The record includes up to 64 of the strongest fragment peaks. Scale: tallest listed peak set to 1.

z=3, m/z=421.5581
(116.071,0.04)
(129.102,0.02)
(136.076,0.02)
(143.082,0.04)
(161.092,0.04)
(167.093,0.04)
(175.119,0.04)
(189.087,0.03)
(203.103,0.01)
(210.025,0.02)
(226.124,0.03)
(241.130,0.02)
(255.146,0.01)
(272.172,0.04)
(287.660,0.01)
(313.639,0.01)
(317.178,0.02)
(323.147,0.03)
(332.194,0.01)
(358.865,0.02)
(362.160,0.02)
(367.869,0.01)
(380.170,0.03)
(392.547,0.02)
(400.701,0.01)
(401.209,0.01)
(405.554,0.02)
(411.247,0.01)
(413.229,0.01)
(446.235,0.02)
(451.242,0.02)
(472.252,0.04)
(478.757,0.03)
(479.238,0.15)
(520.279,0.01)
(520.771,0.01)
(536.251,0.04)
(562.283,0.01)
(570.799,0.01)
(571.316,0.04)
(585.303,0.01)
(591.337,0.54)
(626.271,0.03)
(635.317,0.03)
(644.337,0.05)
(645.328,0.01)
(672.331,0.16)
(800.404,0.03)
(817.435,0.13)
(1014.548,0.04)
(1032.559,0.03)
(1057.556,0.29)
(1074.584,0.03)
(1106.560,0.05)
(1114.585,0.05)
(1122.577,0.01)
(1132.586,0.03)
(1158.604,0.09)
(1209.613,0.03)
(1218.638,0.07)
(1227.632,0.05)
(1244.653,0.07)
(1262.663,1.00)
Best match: STTRPEYRPR (0.99)
Modified residues: none; Calculated mass: 1261.6527 Da; Error: -0.2 ppm; Backbone bonds with an ion: 6 of 9; Source protein: RNA-binding protein spenito (nito, Q7KMJ6); Location: 177-186; Species: Drosophila melanogaster; Residues whose order the peaks leave open: T3-R4, P5-E6, Y7-R8
Fragment assignments:
136.076 Imm-Y
161.092 a2+
175.119 y1+
189.087 b2+
255.146 y2-NH3+
272.172 y2+
287.660 y4-NH3++
358.865 y8+++
392.547 y9+++
411.247 y3-NH3+
446.235 b4+
478.757 y7-NH3++
591.337 y4+
644.337 a6+
672.331 b6+
800.404 y6-NH3+
817.435 y6+
1057.556 y8-NH3+
1074.584 y8+
1158.604 y9-NH3+
1262.663 prec+

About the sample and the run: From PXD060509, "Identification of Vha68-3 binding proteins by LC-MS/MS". This sample is of Drosophila melanogaster origin. Conditions of this sample: strain: S2 cell line; material: cells; extract: anti-HA immunoprecipitate, in-gel digest. Proteins were cut into peptides with trypsin. Spectrometer: Orbitrap Fusion Lumos. Where isotope peaks gave a fragment's charge, it was converted to its singly charged m/z.